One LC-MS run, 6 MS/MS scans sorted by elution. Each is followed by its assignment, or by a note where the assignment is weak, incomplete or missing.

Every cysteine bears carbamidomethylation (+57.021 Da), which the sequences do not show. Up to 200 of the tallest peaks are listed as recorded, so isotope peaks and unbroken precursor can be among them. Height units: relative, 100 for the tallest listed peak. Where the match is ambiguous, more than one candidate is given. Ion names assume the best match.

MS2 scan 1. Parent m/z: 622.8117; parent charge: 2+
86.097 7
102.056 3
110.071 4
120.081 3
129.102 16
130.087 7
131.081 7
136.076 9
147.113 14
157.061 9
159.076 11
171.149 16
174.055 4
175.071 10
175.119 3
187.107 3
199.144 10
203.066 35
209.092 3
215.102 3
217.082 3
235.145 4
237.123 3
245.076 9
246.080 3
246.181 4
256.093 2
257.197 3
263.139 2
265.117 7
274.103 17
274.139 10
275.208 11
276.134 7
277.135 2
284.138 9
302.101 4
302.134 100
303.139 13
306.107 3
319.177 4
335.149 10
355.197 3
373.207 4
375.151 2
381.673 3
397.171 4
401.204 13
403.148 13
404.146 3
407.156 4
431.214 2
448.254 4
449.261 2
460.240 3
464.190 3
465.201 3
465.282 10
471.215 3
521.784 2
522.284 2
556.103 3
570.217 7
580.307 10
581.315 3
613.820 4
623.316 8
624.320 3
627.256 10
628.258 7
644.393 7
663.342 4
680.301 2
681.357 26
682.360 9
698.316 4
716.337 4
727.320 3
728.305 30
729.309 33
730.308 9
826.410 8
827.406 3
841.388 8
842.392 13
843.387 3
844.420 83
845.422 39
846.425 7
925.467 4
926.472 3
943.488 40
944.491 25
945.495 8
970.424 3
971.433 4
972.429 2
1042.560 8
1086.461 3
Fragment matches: y1 +K 147.113, y2 +K 275.208, y3 +W(kyn) 465.282, y4 +D 580.307, y5 +T 681.357, y6 +Y 844.420, y7 +V 943.488, y8 +V 1042.560, y8(2+) 521.784, b2 +SD 203.066, b3 +V 302.134, b4 +V 401.204, b8 970.424, y1-H2O 129.102, y1-NH3 130.087, y2-H2O 257.197, y3-NH3 448.254, y5-H2O 663.342, y6-H2O 826.410, a2 175.071, a3 274.139, a4 373.207, int VV-CO 171.149, int DV-CO 187.107, int VV 199.144, int DV 215.102, int TD 217.082, int VY-CO 235.145, int YT-CO 237.123, int VY 263.139, int YT 265.117, int DW(kyn) 306.107, int W(kyn)K 319.177, int TDW(kyn) 407.156, int YTDW(kyn) 570.217, immonium Y 136.076, b3 isotope 303.139, y3-NH3 isotope 449.261, y8(2+) isotope 522.284, y4 isotope 581.315, y5 isotope 682.360, y6 isotope 845.422, y6 2nd isotope 846.425, y7 isotope 944.491, y7 2nd isotope 945.495
Candidate sequences:
1. SDVVYTDW(kyn)KK (prob. 90%)
Backbone bonds with an ion: 8 of 9
Protein match: Alpha-1-acid glycoprotein 1 (ORM1, P02763)

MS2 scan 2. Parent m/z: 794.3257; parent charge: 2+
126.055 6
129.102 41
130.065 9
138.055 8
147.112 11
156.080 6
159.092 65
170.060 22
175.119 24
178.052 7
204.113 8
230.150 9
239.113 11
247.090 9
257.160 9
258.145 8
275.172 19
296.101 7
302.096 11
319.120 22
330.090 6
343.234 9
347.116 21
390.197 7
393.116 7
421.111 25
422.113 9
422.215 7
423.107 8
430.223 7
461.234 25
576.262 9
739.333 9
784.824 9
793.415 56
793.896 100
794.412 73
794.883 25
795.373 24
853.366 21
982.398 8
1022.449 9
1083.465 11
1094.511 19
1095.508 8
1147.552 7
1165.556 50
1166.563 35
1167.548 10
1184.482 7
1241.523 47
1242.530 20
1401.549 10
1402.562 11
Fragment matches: y1 +K 147.112, y2 +Q 275.172, y3 +D 390.197, y4 +A 461.234, y5 +D 576.262, y6 +Y 739.333, y7 +N 853.366, y8 +Q(deam) 982.398, y9 +T 1083.465, y11 +GT 1241.523, y12 +C 1401.549, b2 +WC 347.116, y1-H2O 129.102, y2-H2O 257.160, y2-NH3 258.145, a2 319.120, int DAD 302.096, immonium W 159.092, y11 isotope 1242.530, y12 isotope 1402.562
Candidate sequences:
1. WCGTTQ(deam)NYDADQK (prob. 98%)
Backbone bonds with an ion: 11 of 12
Protein match: Fibronectin (FN1, P02751)

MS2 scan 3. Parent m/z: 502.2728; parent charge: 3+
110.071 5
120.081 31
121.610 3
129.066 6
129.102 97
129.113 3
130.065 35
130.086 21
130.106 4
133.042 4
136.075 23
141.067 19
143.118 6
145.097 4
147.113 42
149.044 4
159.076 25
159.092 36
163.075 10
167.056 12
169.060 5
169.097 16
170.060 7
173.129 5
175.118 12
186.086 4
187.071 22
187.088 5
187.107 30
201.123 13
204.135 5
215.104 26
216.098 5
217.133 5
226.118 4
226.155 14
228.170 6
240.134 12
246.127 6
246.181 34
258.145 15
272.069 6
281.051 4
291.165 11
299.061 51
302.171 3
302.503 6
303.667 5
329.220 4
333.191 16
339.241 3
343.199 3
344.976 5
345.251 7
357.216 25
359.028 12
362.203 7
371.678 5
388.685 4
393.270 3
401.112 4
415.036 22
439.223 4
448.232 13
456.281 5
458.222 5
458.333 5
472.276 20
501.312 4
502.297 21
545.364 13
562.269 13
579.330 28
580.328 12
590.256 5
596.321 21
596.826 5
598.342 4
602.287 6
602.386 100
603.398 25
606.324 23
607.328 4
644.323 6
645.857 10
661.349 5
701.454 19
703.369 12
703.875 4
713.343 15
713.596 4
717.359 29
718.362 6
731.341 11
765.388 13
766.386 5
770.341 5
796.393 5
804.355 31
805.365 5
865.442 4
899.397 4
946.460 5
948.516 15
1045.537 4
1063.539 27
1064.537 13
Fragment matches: y1 +K 147.113, y2 +V 246.181, y3 +V 345.251, y3(2+) 173.129, y4 +L 458.333, y5 +S 545.364, y6 +G 602.386, y7 +V 701.454, y9 +SC 948.516, y10 +D 1063.539, y11(2+) +K 596.321, y12(2+) +V 645.857, y13(2+) +D 703.369, b2 +VD 215.104, b6 644.323, b7 +C 804.355, y1-H2O 129.102, y1-NH3 130.086, y2-H2O 228.170, y10-H2O 1045.537, a2 187.107, int GSL-H2O 240.134, int GSL 258.145, int DVK 343.199, int VGSL 357.216, int DVKD 458.222, immonium C(cam) 133.042, y11(2+) isotope 596.826, y13(2+) isotope 703.875, b7 isotope 805.365, y10 isotope 1064.537
Candidate sequences:
1. VDVKDSCVGSLVVK (prob. 99%)
Backbone bonds with an ion: 13 of 13
Protein match: Complement C3 (C3, P01024)

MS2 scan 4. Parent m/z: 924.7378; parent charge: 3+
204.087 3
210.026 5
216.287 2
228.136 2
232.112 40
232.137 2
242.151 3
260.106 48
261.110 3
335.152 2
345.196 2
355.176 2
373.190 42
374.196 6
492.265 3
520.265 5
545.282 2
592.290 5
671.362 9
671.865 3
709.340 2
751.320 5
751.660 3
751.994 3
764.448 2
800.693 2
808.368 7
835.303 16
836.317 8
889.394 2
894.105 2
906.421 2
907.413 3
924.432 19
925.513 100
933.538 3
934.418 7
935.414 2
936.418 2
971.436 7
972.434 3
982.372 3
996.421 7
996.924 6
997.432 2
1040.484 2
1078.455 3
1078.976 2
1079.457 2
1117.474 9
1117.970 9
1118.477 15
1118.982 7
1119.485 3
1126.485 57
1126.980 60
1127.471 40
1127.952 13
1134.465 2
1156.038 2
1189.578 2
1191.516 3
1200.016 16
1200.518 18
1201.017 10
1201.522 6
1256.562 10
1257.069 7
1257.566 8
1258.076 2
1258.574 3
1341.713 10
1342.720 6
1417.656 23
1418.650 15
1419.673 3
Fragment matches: y2 +CR 335.152, y4 +KE 592.290, y6 +SE 808.368, y7 +Y 971.436, y8 +F 1118.477, y11 +GNK 1417.656, y11(2+) 709.340, y17(2+) 996.421, y19(2+) +PY 1126.485, y20(2+) +F 1200.016, y21(2+) +L 1256.562, b2 +CV 260.106, b3 +L 373.190, b4 +F 520.265, y19-H2O(2+) 1117.474, y20-NH3(2+) 1191.516, b3-H2O 355.176, a2 232.112, a3 345.196, a4 492.265, b2 isotope 261.110, b3 isotope 374.196, y7 isotope 972.434, y17(2+) isotope 996.924, y17(2+) 2nd isotope 997.432, y19-H2O(2+) isotope 1117.970, y8 isotope 1119.485, y19(2+) isotope 1126.980, y20(2+) isotope 1200.518, y20(2+) 2nd isotope 1201.017, y20(2+) 3rd isotope 1201.522, y21(2+) isotope 1257.069, y21(2+) 2nd isotope 1257.566, y21(2+) 3rd isotope 1258.076, y11 isotope 1418.650
Candidate sequences:
1. CVLFPYGGCQGN(deam)GNKFYSEKECR isolated at M+1 (prob. 90%)
Backbone bonds with an ion: 10 of 22
Protein match: Protein AMBP (AMBP, P02760)

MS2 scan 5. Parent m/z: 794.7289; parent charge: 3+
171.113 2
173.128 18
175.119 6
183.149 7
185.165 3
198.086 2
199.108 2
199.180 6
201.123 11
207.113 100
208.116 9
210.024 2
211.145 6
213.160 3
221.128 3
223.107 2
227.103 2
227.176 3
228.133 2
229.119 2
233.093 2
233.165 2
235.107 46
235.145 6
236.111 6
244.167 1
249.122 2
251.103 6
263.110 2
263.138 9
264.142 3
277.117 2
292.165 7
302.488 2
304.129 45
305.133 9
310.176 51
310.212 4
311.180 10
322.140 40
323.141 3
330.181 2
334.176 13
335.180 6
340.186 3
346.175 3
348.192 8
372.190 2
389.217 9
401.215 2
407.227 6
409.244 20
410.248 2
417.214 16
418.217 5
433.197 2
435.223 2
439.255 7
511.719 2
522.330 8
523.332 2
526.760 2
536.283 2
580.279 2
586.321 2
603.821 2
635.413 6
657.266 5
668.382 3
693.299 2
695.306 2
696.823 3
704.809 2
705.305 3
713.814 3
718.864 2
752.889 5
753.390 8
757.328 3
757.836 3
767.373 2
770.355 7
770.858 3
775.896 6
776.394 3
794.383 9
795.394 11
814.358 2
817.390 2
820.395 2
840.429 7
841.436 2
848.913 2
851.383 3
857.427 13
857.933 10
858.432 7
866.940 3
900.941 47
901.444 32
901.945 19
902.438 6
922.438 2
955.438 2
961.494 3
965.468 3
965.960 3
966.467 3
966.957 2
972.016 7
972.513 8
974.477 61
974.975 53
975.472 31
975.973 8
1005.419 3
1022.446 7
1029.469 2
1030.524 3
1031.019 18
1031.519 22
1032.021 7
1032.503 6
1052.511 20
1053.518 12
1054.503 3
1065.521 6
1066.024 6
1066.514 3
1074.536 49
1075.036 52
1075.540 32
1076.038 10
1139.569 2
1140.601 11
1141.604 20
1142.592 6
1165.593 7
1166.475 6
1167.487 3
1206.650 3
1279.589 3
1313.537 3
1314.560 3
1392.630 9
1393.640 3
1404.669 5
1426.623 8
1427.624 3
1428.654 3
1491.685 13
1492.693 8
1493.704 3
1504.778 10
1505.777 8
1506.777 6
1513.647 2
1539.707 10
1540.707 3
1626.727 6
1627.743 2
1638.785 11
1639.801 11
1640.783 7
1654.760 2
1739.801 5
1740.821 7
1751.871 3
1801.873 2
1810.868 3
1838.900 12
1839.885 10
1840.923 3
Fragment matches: y2 +YK 310.176, y3 +V 409.244, y4 +L 522.330, y5 +L 635.413, y10 1206.650, y13(2+) +NTQ(deam) 775.896, y14(2+) +Y 857.427, y15(2+) +S 900.941, y16(2+) +F 974.477, y17(2+) +L 1031.019, y18(2+) +S 1074.536, b2 +AY 235.107, b3 +S 322.140, b4 +L 435.223, y2-H2O 292.165, y14-NH3(2+) 848.913, y16-H2O(2+) 965.468, y18-H2O(2+) 1065.521, b3-H2O 304.129, b4-H2O 417.214, b9-H2O 1029.469, a2 207.113, a4 407.227, int SL-CO 173.128, int LV-CO 185.165, int LL-CO 199.180, int SL 201.123, int LV 213.160, int YS-CO 223.107, int LL 227.176, int YS-H2O 233.093, int VY-CO 235.145, int YS 251.103, int VY 263.138, int SLF-H2O 330.181, int SLF 348.192, a2 isotope 208.116, b2 isotope 236.111, int VY isotope 264.142, b3-H2O isotope 305.133, y2 isotope 311.180, b3 isotope 323.141, y3 isotope 410.248, b4-H2O isotope 418.217, y4 isotope 523.332, y13(2+) isotope 776.394, y14(2+) isotope 857.933, y14(2+) 2nd isotope 858.432, y15(2+) isotope 901.444, y15(2+) 2nd isotope 901.945, y16(2+) isotope 974.975, y16(2+) 2nd isotope 975.472, y16(2+) 3rd isotope 975.973, y17(2+) isotope 1031.519, y17(2+) 2nd isotope 1032.021, y18-H2O(2+) isotope 1066.024, y18(2+) isotope 1075.036, y18(2+) 2nd isotope 1075.540, y18(2+) 3rd isotope 1076.038
Candidate sequences:
1. AYSLFSYNTQ(deam)GRDNELLVYK (prob. 80%)
2. AYSLFSYN(deam)TQGRDNELLVYK (prob. 15%)
3. AYSLFSYNTQGRDN(deam)ELLVYK (prob. 5%)
Protein match: Serum amyloid P-component (APCS, P02743)

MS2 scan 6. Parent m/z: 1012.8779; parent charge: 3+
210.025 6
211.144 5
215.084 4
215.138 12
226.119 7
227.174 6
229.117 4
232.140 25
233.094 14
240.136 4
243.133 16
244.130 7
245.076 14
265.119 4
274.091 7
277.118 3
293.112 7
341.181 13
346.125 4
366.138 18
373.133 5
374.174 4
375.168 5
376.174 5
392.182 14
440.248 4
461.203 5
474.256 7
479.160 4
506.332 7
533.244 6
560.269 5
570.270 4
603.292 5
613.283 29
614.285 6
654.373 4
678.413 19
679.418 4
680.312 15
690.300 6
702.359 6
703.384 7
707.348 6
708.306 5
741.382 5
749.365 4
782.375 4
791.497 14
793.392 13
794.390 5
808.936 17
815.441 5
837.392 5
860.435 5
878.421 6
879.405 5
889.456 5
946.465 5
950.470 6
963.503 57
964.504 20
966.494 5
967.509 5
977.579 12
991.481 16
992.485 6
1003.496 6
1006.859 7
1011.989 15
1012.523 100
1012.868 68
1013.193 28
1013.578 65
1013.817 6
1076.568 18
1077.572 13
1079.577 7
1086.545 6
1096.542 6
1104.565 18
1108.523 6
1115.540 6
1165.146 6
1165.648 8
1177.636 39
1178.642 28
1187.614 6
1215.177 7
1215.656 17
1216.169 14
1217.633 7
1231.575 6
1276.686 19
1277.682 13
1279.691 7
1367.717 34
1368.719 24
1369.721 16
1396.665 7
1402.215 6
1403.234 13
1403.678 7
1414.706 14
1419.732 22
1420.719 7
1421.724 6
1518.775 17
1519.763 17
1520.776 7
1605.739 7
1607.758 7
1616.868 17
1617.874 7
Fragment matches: y2 +GR 232.140, y4 +WD 533.244, y5 +F 680.312, y6 +L 793.392, y8 +GL 963.503, y9 +I 1076.568, y10 +T 1177.636, y11 +V 1276.686, y14 +PDK 1616.868, y14(2+) 808.936, y17(2+) +LSD 966.494, y19(2+) +LL 1079.577, y22(2+) +TGL 1215.177, b2 +MT 233.094, b4 +MD 479.160, b6 +KT 708.306, b8 +GL 878.421, b9 +L 991.481, b10 +L 1104.565, b11 +L 1217.633, b13 +SD 1419.732, y7-NH3 889.456, y8-NH3 946.465, b2-H2O 215.084, b3-H2O 346.125, b6-H2O 690.300, b10-H2O 1086.545, prec-NH3(3+) 1006.859, int PDK 341.181, int MDK 375.168, int PDKV 440.248, y6 isotope 794.390, y8 isotope 964.504, b9 isotope 992.485, y9 isotope 1077.572, y10 isotope 1178.642, y11 isotope 1277.682, y14 isotope 1617.874
Candidate sequences:
1. MTMDKTGLLLLSDPDKVTIGLLFWDGR isolated at M+1 (prob. 90%)
Backbone bonds with an ion: 17 of 26
Protein match: Inter-alpha-trypsin inhibitor heavy chain H4 (ITIH4, Q14624)

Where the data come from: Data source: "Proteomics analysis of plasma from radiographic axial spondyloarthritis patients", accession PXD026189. Sample: Homo sapiens. Sample conditions: material: depleted plasma; treatment: adalimumab; clinical group: axial spondyloarthritis, non-responder. Peptides were produced with trypsin as the protease. Analysis was carried out on Q Exactive HF.